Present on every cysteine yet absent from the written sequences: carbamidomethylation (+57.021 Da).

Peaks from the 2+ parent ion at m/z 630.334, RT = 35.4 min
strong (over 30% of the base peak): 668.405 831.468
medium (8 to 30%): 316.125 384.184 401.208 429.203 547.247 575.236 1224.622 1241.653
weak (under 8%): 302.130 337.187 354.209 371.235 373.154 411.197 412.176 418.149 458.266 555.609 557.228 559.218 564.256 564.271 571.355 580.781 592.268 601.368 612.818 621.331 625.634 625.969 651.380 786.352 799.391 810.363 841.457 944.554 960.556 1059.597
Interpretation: NSNIYPLSPVR - 0.99
PTMs: none
Monoisotopic mass: 1258.6670 Da
Share of listed intensity explained: 70%
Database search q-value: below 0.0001
Order taken from the database: N1-N3, P9-R11
Peak identities:
668.41  y6
831.47  y7
429.20  b4
316.13  b3
575.24  b5-NH3
592.27  b5
564.27  a5
571.36  y5
458.27  y4
621.33  precursor-H2O++
944.55  y8
412.18  b4-NH3
371.24  y3
411.20  b4-H2O
651.38  y6-NH3
354.21  y3-NH3

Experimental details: Digestion enzyme: trypsin.